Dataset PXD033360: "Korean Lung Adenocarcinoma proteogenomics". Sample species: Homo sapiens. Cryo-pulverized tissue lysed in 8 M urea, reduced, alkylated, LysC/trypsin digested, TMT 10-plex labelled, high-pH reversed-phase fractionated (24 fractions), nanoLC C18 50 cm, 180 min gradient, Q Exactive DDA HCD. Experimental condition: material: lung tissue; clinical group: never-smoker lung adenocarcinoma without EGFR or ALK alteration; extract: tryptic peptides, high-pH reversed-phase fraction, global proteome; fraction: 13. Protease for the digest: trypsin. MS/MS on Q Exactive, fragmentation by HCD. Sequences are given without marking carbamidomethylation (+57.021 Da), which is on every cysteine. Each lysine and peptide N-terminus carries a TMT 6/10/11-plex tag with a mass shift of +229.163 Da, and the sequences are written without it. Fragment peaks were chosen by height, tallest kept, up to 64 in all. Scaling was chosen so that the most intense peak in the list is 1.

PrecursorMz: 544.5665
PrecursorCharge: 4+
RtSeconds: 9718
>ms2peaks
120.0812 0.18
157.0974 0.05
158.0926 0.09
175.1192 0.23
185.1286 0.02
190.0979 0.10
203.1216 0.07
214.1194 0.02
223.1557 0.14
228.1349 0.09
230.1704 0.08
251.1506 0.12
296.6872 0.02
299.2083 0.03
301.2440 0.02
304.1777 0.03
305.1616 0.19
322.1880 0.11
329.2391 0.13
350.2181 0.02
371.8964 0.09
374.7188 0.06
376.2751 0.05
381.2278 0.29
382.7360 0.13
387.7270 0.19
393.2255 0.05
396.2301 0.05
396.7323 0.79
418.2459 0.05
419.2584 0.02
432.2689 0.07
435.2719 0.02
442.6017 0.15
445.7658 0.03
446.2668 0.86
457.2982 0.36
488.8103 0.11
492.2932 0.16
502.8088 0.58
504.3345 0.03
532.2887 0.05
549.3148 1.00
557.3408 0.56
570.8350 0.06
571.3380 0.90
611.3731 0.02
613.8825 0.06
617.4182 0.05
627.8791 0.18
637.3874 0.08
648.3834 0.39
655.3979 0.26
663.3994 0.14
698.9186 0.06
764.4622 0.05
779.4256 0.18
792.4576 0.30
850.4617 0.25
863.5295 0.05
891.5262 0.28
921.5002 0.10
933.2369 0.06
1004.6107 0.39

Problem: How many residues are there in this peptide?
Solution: Its length is 18 residues.

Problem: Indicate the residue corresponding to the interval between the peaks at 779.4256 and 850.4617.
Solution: Here the gap is 71.0361, a match for alanine (A) with its residue mass of 71.0371.

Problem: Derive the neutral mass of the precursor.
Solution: It is 2174.237 Da, since (m/z − 1.00728) × 4 gives that value.

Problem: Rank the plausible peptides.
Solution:
#1 VQPTHVIHLAAMVGGLFR (confident)

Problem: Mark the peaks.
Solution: 120.0812 Imm-F; 157.0974 internal VG; 158.0926 y1-NH3; 175.1192 y1; 185.1286 internal LA; 214.1194 internal VGG; 223.1557 internal IH-CO; 228.1349 internal GGL; 230.1704 tag ion; 251.1506 internal IH; 301.2440 a1; 304.1777 y2-H2O; 305.1616 y2-NH3; 322.1880 y2; 329.2391 b1; 350.2181 internal HVI; 381.2278 b8+++; 387.7270 b5-H2O++; 393.2255 internal HLAA; 396.7323 b5++; 418.2459 y3-NH3; 435.2719 y3; 442.6017 b10+++; 446.2668 b6++; 457.2982 b2; 492.2932 y4; 502.8088 b7++; 532.2887 y5-NH3; 549.3148 y5; 571.3380 b8++; 627.8791 b9++; 637.3874 b4-H2O; 648.3834 y6; 655.3979 b4; 663.3994 b10++; 698.9186 b11++; 764.4622 a5; 779.4256 y7; 792.4576 b5; 850.4617 y8; 863.5295 a6; 891.5262 b6; 921.5002 y9; 1004.6107 b7

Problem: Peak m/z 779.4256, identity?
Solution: Peak at m/z 779.4256, assigned y7: the last 7 residues (MVGGLFR), charge 1+.

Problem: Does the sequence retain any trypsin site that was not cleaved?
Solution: The peptide contains none.

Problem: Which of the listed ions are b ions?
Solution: b1, b2, b4, b5, b6, b7, b8, b9, b10 and b11.

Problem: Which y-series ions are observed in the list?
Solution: y1, y2, y3, y4, y5, y6, y7, y8 and y9.